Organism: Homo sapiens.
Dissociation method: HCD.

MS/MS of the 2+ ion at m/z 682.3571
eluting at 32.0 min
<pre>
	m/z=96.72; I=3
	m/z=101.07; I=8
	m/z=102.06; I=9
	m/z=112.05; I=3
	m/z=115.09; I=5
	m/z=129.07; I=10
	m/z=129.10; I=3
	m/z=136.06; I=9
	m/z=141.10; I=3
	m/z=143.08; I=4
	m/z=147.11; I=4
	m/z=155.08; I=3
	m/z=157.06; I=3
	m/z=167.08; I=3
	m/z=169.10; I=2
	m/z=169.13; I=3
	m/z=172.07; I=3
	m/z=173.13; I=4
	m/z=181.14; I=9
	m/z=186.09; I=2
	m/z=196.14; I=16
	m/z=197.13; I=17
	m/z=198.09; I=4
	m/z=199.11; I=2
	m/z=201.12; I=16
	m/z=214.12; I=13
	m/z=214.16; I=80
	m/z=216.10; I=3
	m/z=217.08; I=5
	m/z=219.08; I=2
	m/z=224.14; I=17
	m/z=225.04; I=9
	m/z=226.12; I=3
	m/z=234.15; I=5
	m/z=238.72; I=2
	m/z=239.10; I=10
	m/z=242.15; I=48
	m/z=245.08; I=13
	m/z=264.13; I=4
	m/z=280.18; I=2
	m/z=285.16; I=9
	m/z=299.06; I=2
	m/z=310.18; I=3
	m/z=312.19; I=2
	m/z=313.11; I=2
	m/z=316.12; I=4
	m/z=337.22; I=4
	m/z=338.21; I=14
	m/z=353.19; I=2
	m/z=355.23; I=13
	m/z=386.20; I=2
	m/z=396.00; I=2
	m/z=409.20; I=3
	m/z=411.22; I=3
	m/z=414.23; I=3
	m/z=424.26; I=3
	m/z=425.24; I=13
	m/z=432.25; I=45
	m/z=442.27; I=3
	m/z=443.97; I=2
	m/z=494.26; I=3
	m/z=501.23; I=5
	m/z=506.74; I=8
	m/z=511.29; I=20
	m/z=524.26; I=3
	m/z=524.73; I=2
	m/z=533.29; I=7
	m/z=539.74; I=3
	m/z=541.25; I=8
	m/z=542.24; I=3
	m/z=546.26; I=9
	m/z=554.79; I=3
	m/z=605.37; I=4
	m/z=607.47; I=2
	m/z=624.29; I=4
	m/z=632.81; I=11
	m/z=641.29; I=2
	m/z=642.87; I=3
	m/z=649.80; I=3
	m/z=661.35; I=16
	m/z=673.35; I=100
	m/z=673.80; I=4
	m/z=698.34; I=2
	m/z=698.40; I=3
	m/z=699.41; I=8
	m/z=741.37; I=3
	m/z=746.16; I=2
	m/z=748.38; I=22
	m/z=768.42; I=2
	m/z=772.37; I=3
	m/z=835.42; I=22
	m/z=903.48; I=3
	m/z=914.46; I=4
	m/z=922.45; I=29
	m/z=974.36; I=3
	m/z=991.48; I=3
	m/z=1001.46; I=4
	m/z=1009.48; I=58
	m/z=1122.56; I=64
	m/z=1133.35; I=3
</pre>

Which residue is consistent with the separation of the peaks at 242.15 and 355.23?
The residue matching the gap of 113.08 is leucine or isoleucine (L/I), residue mass 113.08.

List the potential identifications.
1) QIISSSSGATPTSK [99%]

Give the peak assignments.
- a1+, 101.07
- internal-GA, 129.07
- y1-H2O+, 129.10
- y1+, 147.11
- internal-IS-CO, 173.13
- internal-SGA-H2O, 198.09
- internal-TP, 199.11
- internal-IS, 201.12
- a2+, 214.16
- internal-SGA, 216.10
- b2-H2O+, 224.14
- y2+, 234.15
- b2+, 242.15
- b3-H2O+, 337.22
- b3-NH3+, 338.21
- b3+, 355.23
- y9-H2O++, 409.20
- y4-H2O+, 414.23
- b4-H2O+, 424.26
- b4-NH3+, 425.24
- y4+, 432.25
- b4+, 442.27
- b5-H2O+, 511.29
- y5+, 533.29
- y7+, 661.35
- precursor-H2O++, 673.35
- y8+, 748.38
- y9+, 835.42
- b10-H2O+, 914.46
- y10+, 922.45
- y11-H2O+, 991.48
- y11+, 1009.48
- y12+, 1122.56

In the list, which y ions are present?
y1, y2, y4, y5, y7, y8, y9, y10, y11 and y12.

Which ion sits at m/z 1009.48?
The ion observed at m/z 1009.48 is y11+. It represents the last 11 residues (SSSSGATPTSK), charge 1+.

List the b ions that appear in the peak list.
b2, b3 and b4.